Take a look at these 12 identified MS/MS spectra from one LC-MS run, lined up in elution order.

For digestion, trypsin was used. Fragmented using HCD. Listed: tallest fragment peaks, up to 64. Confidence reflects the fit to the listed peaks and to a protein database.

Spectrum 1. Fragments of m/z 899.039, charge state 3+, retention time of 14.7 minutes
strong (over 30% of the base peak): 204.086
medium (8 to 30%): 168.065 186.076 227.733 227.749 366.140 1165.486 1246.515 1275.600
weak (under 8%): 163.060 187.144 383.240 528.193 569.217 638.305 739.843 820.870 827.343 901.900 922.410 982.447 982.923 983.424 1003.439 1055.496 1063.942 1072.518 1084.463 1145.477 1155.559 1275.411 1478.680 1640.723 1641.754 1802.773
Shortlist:
1. TLN[+1622.5816]C[+57.0215]SGGHVK [0.90]
PTMs: an N-glycan of composition HexNAc4Hex5 on N3 and carbamidomethylation on C4
Bond coverage: 2 of 9
Peak identities: 204.086 (oxonium HexNAc), 1275.600 (Y1), 186.076 (oxonium HexNAc-H2O), 168.065 (oxonium HexNAc-2H2O), 366.140 (oxonium HexHexNAc), 1072.518 (Y0), 1478.680 (Y2), 739.843 (Y2++), 638.305 (Y1++), 1640.723 (Y3), 983.424 (Y5++ M+1), 820.870 (Y3++), 1802.773 (Y4), 982.923 (Y5++), 827.343 (b8), 187.144 (a2), 528.193 (oxonium Hex2HexNAc), 901.900 (Y4++), 383.240 (y3)

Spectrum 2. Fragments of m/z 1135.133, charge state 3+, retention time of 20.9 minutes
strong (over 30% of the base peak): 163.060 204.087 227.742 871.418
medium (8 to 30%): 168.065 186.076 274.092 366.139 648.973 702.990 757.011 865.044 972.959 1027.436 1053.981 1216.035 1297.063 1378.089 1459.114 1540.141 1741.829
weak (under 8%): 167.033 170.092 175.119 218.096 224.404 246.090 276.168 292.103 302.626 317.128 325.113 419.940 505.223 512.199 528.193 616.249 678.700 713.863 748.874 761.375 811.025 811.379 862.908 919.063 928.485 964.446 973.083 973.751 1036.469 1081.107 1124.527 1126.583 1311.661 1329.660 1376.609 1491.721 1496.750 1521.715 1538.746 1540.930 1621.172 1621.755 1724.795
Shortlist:
1. NMANGQPHSVNITR with an N-glycan of about 1865 Da, composition not settled [0.90]
Peak identities: 204.087 (oxonium HexNAc), 871.418 (Y1++), 1741.829 (Y1), 168.065 (oxonium HexNAc-2H2O), 972.959 (Y2++), 366.139 (oxonium HexHexNAc), 1053.981 (Y3++), 186.076 (oxonium HexNAc-H2O), 1216.035 (Y5++), 702.990 (Y3+++), 757.011 (Y4+++), 648.973 (Y2+++), 246.090 (b2), 218.096 (a2), 811.025 (Y5+++), 317.128 (b3), 528.193 (oxonium Hex2HexNAc), 1036.469 (b10), 1538.746 (Y0), 175.119 (y1), 616.249 (b6), 276.168 (y2)

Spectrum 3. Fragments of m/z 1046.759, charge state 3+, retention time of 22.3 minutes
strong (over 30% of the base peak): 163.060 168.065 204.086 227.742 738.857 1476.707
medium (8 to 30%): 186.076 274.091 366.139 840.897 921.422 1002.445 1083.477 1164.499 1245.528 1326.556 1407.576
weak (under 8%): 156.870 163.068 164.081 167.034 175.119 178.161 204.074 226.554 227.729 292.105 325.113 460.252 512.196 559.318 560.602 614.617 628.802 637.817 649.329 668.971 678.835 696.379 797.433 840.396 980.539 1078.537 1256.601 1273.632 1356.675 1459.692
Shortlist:
1. NTNFTHVVADR with an N-glycan of about 1865 Da, composition not settled [0.90]
Peak identities: 204.086 (oxonium HexNAc), 738.857 (Y1++), 1476.707 (Y1), 168.065 (oxonium HexNAc-2H2O), 366.139 (oxonium HexHexNAc), 186.076 (oxonium HexNAc-H2O), 921.422 (Y3++), 840.897 (Y2++ M+1), 1083.477 (Y5++), 1002.445 (Y4++), 840.396 (Y2++), 1273.632 (Y0), 560.602 (Y2+++), 175.119 (y1), 696.379 (y6), 614.617 (Y3+++), 559.318 (y5), 797.433 (y7), 460.252 (y4)

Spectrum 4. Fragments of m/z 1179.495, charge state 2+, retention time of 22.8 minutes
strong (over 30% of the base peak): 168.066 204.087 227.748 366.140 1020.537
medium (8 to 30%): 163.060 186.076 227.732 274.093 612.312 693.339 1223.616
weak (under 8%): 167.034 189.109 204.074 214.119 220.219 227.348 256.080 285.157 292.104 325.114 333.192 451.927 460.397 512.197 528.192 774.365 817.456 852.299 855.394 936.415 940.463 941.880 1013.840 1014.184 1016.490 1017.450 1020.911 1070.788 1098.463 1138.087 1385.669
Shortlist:
1. VNATVWK plus an N-glycan near 1541 Da; its composition is open [0.90]
Peak identities: 204.087 (oxonium HexNAc), 1020.537 (Y1), 366.140 (oxonium HexHexNAc), 168.066 (oxonium HexNAc-2H2O), 186.076 (oxonium HexNAc-H2O), 612.312 (Y2++), 1223.616 (Y2), 693.339 (Y3++), 1385.669 (Y3), 855.394 (Y5++), 774.365 (Y4++), 333.192 (y2), 528.192 (oxonium Hex2HexNAc), 817.456 (Y0), 285.157 (b3), 214.119 (b2)

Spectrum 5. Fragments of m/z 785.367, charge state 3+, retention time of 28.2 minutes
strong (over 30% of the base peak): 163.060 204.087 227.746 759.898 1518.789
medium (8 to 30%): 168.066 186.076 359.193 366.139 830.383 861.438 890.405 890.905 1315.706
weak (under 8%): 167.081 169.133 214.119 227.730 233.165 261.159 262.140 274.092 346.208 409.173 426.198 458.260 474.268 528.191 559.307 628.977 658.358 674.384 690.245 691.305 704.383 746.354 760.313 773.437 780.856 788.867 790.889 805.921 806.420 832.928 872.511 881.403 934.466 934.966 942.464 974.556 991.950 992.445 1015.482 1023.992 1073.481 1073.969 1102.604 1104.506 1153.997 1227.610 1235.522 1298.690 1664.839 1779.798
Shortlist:
1. VN[+1038.3751]ETVTITVPDK [0.90]
PTMs: an N-glycan of composition HexNAc2Hex3Fuc1 on N2
Bond coverage: 7 of 11
Peak identities: 204.087 (oxonium HexNAc), 759.898 (Y1++), 1518.789 (Y1), 168.066 (oxonium HexNAc-2H2O), 359.193 (y3), 366.139 (oxonium HexHexNAc), 186.076 (oxonium HexNAc-H2O), 861.438 (Y2++), 1315.706 (Y0), 942.464 (Y3++), 773.437 (y7), 559.307 (y5), 528.191 (oxonium Hex2HexNAc), 832.928 (Y1+Fuc++), 934.966 (Y2+Fuc++ M+1), 1664.839 (Y1+Fuc), 934.466 (Y2+Fuc++), 458.260 (y4), 872.511 (y8), 1102.604 (y10), 214.119 (b2), 1104.506 (Y5++), 262.140 (y2), 658.358 (Y0++), 426.198 (b4-H2O)

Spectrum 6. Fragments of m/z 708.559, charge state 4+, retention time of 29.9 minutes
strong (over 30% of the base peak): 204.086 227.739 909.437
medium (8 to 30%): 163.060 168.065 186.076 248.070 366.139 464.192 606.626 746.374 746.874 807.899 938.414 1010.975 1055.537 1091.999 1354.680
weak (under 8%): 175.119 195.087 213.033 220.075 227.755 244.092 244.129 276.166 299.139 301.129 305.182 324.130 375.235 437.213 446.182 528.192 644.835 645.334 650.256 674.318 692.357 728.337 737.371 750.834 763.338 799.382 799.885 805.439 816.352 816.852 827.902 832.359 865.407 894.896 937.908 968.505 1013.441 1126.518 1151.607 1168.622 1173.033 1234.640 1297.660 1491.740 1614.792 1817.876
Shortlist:
1. YYHGELSYLN[+1216.4229]VTR [0.90]
PTMs: an N-glycan of composition HexNAc2Hex5 on N10
Bond coverage: 9 of 12
Peak identities: 909.437 (Y1++), 204.086 (oxonium HexNAc), 168.065 (oxonium HexNAc-2H2O), 807.899 (Y0++), 186.076 (oxonium HexNAc-H2O), 1010.975 (Y2++), 464.192 (b3), 366.139 (oxonium HexHexNAc), 606.626 (Y1+++), 1091.999 (Y3++), 1817.876 (Y1), 324.130 (internal HGE), 763.338 (b6), 645.334 (y11++ M+1), 650.256 (b5), 1151.607 (y10), 276.166 (y2), 728.337 (Y3+++), 175.119 (y1), 644.835 (y11++), 195.087 (internal HG), 446.182 (b3-H2O), 299.139 (a2), 674.318 (Y2+++), 832.359 (b7-H2O), 375.235 (y3), 301.129 (internal YH), 1013.441 (b8), 1614.792 (Y0), 528.192 (oxonium Hex2HexNAc), 1173.033 (Y4++), 437.213 (internal HGEL), 1126.518 (b9)

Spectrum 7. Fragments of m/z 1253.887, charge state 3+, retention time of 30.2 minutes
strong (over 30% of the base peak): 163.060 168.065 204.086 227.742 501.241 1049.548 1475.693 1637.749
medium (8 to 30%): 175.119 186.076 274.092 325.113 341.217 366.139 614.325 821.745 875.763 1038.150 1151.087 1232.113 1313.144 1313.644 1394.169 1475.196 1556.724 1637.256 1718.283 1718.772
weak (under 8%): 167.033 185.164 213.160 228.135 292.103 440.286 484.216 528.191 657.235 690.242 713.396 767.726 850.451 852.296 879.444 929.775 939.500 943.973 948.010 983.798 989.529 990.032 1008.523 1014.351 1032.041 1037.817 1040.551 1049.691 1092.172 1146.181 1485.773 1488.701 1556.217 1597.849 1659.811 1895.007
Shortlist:
1. LVQVGIYNGTHVIPNDR plus an N-glycan near 1865 Da; its composition is open [0.90]
Peak identities: 204.086 (oxonium HexNAc), 1049.548 (Y1++), 501.241 (y4), 168.065 (oxonium HexNAc-2H2O), 366.139 (oxonium HexHexNAc), 186.076 (oxonium HexNAc-H2O), 1313.644 (Y4++ M+1), 1151.087 (Y2++), 1232.113 (Y3++), 614.325 (y5), 341.217 (b3), 1313.144 (Y4++), 875.763 (Y4+++), 1394.169 (Y5++), 821.745 (Y3+++), 175.119 (y1), 948.010 (Y0++), 528.191 (oxonium Hex2HexNAc), 929.775 (Y5+++), 185.164 (a2), 850.451 (y7), 1008.523 (y9), 213.160 (b2), 767.726 (Y2+++), 1895.007 (Y0), 713.396 (y6), 484.216 (y4-NH3), 228.135 (internal VQ), 440.286 (b4)

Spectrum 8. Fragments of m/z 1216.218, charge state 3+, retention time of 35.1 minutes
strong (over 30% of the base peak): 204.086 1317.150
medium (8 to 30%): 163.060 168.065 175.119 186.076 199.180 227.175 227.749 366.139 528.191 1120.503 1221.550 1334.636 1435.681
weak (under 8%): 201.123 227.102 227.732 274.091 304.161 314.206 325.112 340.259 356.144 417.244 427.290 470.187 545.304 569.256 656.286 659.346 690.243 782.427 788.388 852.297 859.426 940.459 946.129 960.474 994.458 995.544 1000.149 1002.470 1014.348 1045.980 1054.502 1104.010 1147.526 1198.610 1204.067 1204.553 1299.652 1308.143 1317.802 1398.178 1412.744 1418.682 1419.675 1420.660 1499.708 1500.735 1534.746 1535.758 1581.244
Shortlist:
1. IIISPEENVTLTC[+57.0215]TAENQLER with an N-glycan of about 1216 Da, composition not settled [0.90]
Peak identities: 204.086 (oxonium HexNAc), 1317.150 (Y1++), 168.065 (oxonium HexNAc-2H2O), 366.139 (oxonium HexHexNAc), 1221.550 (y10), 186.076 (oxonium HexNAc-H2O), 1435.681 (y12), 1120.503 (y9), 227.175 (b2), 528.191 (oxonium Hex2HexNAc), 199.180 (a2), 175.119 (y1), 1334.636 (y11), 659.346 (y5), 788.388 (y6), 859.426 (y7), 960.474 (y8), 340.259 (b3), 427.290 (b4), 995.544 (b9), 356.144 (internal PEE), 304.161 (y2), 227.102 (internal PE), 946.129 (Y2+++), 1535.758 (y13 M+1), 569.256 (internal PEENV), 417.244 (y3), 1534.746 (y13), 1000.149 (Y3+++), 1002.470 (y17++), 201.123 (internal IS), 1045.980 (y18++), 545.304 (y4), 470.187 (internal PEEN), 1499.708 (Y3++), 782.427 (b7), 314.206 (internal IIS)

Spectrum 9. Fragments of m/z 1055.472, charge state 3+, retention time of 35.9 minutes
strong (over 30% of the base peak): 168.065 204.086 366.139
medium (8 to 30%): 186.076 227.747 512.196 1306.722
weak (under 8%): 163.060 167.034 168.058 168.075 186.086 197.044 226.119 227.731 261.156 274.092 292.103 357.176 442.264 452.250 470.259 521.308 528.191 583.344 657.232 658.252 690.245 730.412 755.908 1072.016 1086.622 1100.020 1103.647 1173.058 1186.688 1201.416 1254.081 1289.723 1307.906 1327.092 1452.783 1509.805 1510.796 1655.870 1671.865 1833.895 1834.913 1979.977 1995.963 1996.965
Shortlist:
1. ELNILFLN[+2059.7349]K picked at isotope +1 [0.90]
PTMs: an N-glycan of composition HexNAc4Hex5Fuc1NeuAc1 on N8
Bond coverage: 5 of 8
Peak identities: 204.086 (oxonium HexNAc), 366.139 (oxonium HexHexNAc), 168.065 (oxonium HexNAc-2H2O), 186.076 (oxonium HexNAc-H2O), 1306.722 (Y1), 512.196 (oxonium HexHexNAcFuc), 1452.783 (Y1+Fuc), 274.092 (oxonium NeuAc-H2O), 1103.647 (Y0), 528.191 (oxonium Hex2HexNAc), 1834.913 (Y4 M+1), 357.176 (b3), 1833.895 (Y4), 1996.965 (Y5 M+1), 470.259 (b4), 1510.796 (Y2 M+1), 730.412 (b6), 1509.805 (Y2), 583.344 (b5), 1995.963 (Y5), 261.156 (y2), 452.250 (b4-H2O), 521.308 (y4), 292.103 (oxonium NeuAc), 442.264 (a4), 1655.870 (Y2+Fuc), 1671.865 (Y3), 657.232 (oxonium HexHexNAcNeuAc)

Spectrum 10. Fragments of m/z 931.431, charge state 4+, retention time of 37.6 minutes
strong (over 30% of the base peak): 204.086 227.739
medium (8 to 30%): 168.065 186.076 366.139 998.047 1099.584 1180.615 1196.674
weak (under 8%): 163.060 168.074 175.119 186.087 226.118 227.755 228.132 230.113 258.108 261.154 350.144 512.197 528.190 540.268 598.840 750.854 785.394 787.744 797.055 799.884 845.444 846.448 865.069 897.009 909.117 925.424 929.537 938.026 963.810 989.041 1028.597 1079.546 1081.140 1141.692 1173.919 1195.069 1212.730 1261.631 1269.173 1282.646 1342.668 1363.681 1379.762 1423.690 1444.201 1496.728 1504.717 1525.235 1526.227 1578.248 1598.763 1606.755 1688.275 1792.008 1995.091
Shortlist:
1. IN[+1930.6923]NTHALVSLLQNLNK [0.90]
PTMs: an N-glycan of composition HexNAc4Hex6Fuc1 on N2
Bond coverage: 6 of 15
Peak identities: 204.086 (oxonium HexNAc), 168.065 (oxonium HexNAc-2H2O), 366.139 (oxonium HexHexNAc), 186.076 (oxonium HexNAc-H2O), 998.047 (Y1++), 1099.584 (Y2++), 1180.615 (Y3++), 1342.668 (Y5++), 1995.091 (Y1), 1261.631 (Y4++), 528.190 (oxonium Hex2HexNAc), 512.197 (oxonium HexHexNAcFuc), 929.537 (y8), 1212.730 (y11), 846.448 (b8-NH3), 1792.008 (Y0), 1028.597 (y9), 1141.692 (y10), 228.132 (b2), 261.154 (y2)

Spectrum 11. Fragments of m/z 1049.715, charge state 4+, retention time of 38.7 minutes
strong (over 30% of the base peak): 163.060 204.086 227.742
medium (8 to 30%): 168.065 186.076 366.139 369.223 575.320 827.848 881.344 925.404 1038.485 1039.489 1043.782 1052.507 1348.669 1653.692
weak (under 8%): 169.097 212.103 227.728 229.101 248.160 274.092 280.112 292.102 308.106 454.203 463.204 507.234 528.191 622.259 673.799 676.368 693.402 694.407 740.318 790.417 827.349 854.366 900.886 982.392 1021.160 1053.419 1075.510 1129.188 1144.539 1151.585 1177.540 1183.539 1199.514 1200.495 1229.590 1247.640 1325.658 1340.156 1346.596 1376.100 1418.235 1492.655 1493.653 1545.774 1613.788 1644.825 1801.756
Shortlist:
1. FIHGGANVTGFQLVDFNTPMVTK with an N-glycan of about 1703 Da, composition not settled [0.90]
Peak identities: 204.086 (oxonium HexNAc), 366.139 (oxonium HexHexNAc), 168.065 (oxonium HexNAc-2H2O), 1348.669 (Y1++), 186.076 (oxonium HexNAc-H2O), 1052.507 (y9), 575.320 (y5), 248.160 (y2), 1021.160 (Y3+++), 528.191 (oxonium Hex2HexNAc), 1129.188 (Y5+++), 790.417 (y7), 1247.640 (y11-NH3), 1325.658 (b13-NH3), 676.368 (y6)

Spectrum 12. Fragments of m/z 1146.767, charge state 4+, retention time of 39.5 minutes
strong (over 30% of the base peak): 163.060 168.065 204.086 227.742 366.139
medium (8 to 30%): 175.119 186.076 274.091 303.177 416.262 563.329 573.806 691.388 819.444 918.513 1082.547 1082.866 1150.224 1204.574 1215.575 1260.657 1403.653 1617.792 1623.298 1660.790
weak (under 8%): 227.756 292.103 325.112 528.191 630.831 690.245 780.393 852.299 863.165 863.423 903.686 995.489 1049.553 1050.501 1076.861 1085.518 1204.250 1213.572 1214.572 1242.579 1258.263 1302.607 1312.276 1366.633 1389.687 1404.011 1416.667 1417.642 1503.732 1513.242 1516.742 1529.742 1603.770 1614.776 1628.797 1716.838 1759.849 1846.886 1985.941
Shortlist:
1. VMHGGANITGFQIVNNENPMVQQFIQR carrying about 1541 Da of N-glycan of unsettled composition, taking the precursor as the M+1 isotope peak [0.90]
Peak identities: 204.086 (oxonium HexNAc), 366.139 (oxonium HexHexNAc), 168.065 (oxonium HexNAc-2H2O), 1623.298 (Y1++), 819.444 (y6), 186.076 (oxonium HexNAc-H2O), 1260.657 (y10), 573.806 (y9++), 1204.574 (Y3+++ M+1), 918.513 (y7), 175.119 (y1), 303.177 (y2), 1617.792 (y13), 563.329 (y4), 416.262 (y3), 691.388 (y5), 1150.224 (Y2+++), 1258.263 (Y4+++), 528.191 (oxonium Hex2HexNAc), 863.423 (b9-H2O), 1214.572 (b12 M+1), 1389.687 (y11), 1716.838 (y14), 1312.276 (Y5+++), 1213.572 (b12), 1503.732 (y12), 630.831 (y10++), 1204.250 (Y3+++), 1049.553 (y8), 1085.518 (b11)